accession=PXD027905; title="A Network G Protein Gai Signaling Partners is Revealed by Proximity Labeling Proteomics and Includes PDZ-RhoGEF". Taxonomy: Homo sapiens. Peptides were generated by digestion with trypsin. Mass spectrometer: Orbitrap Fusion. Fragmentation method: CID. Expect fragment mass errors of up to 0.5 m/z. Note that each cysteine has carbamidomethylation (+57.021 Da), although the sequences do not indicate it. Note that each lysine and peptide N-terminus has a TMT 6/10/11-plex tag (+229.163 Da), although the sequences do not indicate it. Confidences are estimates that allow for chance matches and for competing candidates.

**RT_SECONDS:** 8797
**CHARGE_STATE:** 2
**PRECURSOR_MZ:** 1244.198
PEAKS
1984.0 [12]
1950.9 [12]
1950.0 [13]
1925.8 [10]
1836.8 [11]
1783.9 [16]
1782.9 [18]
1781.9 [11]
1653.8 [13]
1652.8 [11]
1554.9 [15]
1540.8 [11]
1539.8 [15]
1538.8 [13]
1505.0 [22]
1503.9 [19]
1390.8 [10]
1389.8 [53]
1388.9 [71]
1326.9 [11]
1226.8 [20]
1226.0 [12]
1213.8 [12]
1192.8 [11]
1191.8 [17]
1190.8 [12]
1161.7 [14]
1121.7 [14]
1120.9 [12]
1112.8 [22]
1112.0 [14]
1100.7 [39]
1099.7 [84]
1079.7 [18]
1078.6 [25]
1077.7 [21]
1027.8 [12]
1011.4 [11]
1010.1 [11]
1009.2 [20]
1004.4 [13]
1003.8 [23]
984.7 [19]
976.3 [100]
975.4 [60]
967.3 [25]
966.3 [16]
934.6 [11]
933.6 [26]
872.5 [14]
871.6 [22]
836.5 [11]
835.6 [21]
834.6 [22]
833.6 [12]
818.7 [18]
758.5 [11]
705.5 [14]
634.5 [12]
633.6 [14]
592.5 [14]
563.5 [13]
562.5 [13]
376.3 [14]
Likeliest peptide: ELGQTLIDGGILDDIISEK [0.99]
Share of listed intensity explained: 42%
Bonds covered: 11 of 18
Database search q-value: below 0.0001
Assignments: 376.3 = y1, 592.5 = y3, 705.5 = y4, 758.5 = b5, 818.7 = y5, 871.6 = b6, 872.5 = b6 iso1, 933.6 = y6, 934.6 = y6 iso1, 984.7 = b7, 1099.7 = b8, 1100.7 = b8 iso1, 1161.7 = y8, 1213.8 = b10, 1326.9 = b11, 1388.9 = y11, 1389.8 = y11 iso1, 1503.9 = y12, 1505.0 = y12 iso1, 1554.9 = b13, 1782.9 = b15, 1783.9 = b15 iso1